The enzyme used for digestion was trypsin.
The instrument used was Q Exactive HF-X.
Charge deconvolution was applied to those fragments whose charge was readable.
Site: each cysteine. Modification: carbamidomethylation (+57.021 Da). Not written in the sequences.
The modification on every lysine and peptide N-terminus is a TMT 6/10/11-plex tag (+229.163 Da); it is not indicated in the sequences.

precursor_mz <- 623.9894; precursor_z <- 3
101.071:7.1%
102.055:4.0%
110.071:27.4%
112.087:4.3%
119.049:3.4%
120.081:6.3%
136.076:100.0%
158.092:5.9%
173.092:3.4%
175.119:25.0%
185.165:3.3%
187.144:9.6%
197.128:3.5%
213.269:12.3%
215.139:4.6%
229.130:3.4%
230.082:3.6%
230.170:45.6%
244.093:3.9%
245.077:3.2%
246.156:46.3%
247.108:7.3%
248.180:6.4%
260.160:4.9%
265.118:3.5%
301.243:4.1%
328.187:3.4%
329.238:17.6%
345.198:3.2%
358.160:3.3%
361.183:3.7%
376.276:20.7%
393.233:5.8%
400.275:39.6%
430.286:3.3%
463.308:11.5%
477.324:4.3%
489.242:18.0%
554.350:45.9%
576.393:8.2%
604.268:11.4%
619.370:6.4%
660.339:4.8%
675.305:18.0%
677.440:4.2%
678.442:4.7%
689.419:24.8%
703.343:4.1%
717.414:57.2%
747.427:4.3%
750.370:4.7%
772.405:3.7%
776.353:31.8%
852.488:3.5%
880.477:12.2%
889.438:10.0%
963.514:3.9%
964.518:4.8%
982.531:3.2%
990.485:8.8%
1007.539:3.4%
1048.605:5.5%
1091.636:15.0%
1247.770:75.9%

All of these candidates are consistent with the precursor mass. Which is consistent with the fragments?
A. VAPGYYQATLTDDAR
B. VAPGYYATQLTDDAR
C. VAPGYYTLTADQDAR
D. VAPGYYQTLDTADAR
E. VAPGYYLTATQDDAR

Choice C, VAPGYYTLTADQDAR.

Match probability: 0.99
Ions assigned: 136.076: imm. Y | 717.414: b5 | 246.156: y2 | 554.350: b4 | 230.170: intact tag | 400.275: b2 | 776.353: y7 | 175.119: y1 | 689.419: a5 | 489.242: y4 | 675.305: y6 | 329.238: b1 | 880.477: b6 | 604.268: y5 | 889.438: y8 | 187.144: internal TL-CO | 990.485: y9 | 247.108: internal YT-H2O | 101.071: imm. Q | 158.092: y1-NH3 | 964.518: b7-H2O iso1 | 215.139: internal TL | 112.087: imm. R-NH3 | 301.243: a1 | 963.514: b7-H2O | 244.093: internal DQ | 361.183: y3 | 265.118: internal YT | 197.128: internal TL-H2O | 173.092: internal TA | 229.130: y2-NH3